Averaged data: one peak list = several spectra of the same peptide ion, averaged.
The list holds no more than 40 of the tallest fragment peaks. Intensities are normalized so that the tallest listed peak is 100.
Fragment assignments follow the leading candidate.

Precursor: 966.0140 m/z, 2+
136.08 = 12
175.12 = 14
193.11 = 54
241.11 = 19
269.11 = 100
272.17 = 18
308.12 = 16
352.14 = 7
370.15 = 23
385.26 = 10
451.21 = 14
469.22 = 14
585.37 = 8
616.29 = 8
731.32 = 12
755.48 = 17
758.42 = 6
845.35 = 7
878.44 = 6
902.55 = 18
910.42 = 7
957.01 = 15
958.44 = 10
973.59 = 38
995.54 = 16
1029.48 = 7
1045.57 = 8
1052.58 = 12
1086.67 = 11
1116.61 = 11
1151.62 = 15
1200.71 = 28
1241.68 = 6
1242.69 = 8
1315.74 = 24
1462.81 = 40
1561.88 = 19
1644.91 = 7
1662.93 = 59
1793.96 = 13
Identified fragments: 175.12 = y1+; 241.11 = a2+; 269.11 = b2+; 272.17 = y2+; 352.14 = b3-H2O+; 370.15 = b3+; 385.26 = y3+; 451.21 = b4-H2O+; 469.22 = b4+; 585.37 = y5+; 616.29 = b5+; 731.32 = b6+; 755.48 = y7+; 845.35 = b7+; 902.55 = y8+; 957.01 = parent-H2O++; 958.44 = b8+; 973.59 = y9+; 1029.48 = b9+; 1086.67 = y10+; 1200.71 = y11+; 1315.74 = y12+; 1462.81 = y13+; 1561.88 = y14+; 1644.91 = y15-H2O+; 1662.93 = y15+; 1793.96 = y16+
Best hit: HMTVFDNIAFGLTVLPR [secure, 99%]
Mods: none
Elemental formula: C89H139N23O23S
Theoretical neutral mass: 1930.0135 Da
Order not fixed by the main ion series: G11-L12, T13-V14

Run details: Sample origin: Escherichia coli. Fragmentation was carried out by HCD.